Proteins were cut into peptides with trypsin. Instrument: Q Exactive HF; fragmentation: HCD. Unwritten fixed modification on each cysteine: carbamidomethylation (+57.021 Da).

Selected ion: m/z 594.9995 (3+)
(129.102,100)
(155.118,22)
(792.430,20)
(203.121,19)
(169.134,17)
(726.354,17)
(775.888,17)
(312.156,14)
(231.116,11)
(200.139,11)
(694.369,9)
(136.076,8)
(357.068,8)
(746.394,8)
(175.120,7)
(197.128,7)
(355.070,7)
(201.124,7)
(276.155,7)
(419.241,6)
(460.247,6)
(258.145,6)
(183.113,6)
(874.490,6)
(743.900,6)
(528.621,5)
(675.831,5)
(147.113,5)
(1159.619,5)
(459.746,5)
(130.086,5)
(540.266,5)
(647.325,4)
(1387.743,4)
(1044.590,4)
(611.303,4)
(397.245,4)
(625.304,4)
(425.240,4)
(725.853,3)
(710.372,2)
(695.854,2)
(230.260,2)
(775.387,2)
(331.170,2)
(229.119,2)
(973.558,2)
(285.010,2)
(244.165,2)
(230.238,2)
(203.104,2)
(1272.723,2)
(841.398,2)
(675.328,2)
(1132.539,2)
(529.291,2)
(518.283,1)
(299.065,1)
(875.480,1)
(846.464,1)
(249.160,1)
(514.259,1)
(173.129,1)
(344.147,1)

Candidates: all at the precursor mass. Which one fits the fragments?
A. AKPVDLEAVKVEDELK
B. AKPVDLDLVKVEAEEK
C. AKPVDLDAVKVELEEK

Answer: C
Matched ions (b and y): 8 for A, 11 for B and 15 for C.

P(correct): 99%
Labelled peaks: 129.102 (y1-H2O) | 130.086 (y1-NH3) | 147.113 (y1) | 183.113 (b2-NH3) | 200.139 (b2) | 203.104 (y3++) | 258.145 (y2-H2O) | 276.155 (y2) | 312.156 (int. PVD) | 344.147 (int. DLD) | 425.240 (int. PVDL) | 518.283 (y4) | 528.621 (y14+++) | 540.266 (int. PVDLD) | 611.303 (int. PVDLDA) | 647.325 (y5) | 694.369 (y12++) | 743.900 (y13++) | 746.394 (y6) | 792.430 (y14++) | 874.490 (y7) | 973.558 (y8) | 1044.590 (y9) | 1159.619 (y10) | 1387.743 (y12)